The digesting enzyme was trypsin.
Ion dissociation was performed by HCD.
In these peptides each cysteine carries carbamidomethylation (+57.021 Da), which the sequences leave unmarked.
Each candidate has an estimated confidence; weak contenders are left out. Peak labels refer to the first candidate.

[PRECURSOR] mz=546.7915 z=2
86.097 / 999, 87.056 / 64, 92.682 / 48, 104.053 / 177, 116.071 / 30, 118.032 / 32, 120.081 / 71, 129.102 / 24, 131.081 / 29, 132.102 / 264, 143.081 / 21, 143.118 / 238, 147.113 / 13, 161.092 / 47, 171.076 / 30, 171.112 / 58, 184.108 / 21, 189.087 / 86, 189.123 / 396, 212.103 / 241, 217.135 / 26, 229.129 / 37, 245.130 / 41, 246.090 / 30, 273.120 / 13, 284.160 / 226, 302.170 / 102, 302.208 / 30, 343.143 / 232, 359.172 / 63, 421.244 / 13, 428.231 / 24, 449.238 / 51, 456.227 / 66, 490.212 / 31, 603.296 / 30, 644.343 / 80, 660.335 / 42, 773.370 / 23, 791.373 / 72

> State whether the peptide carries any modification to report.
No, nothing to report.

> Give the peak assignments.
132.102 -> y1, 189.123 -> y2, 302.208 -> y3, 644.343 -> y6, 189.087 -> b2, 302.170 -> b3, 449.238 -> b4, 660.335 -> b6, 791.373 -> b7, 171.112 -> y2-H2O, 171.076 -> b2-H2O, 284.160 -> b3-H2O, 773.370 -> b7-H2O, 161.092 -> a2, 421.244 -> a4, 184.108 -> int PN-CO, 212.103 -> int PN, 217.135 -> int FP-CO, 245.130 -> int FP, 246.090 -> int NM, 343.143 -> int PNM, 359.172 -> int FPN, 456.227 -> int PNMI, 490.212 -> int FPNM, 86.097 -> immonium L/I, 87.056 -> immonium N, 104.053 -> immonium M, 120.081 -> immonium F

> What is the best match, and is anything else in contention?
STIFPNMIGL - very strong

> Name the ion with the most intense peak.
The signal at m/z 86.097 is annotated immonium L/I: the immonium ion of leucine or isoleucine.

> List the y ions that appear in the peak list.
y1, y2, y3 and y6.

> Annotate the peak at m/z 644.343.
Ion: y6. m/z: 644.343. Corresponds to the last 6 residues (PNMIGL), charge 1+.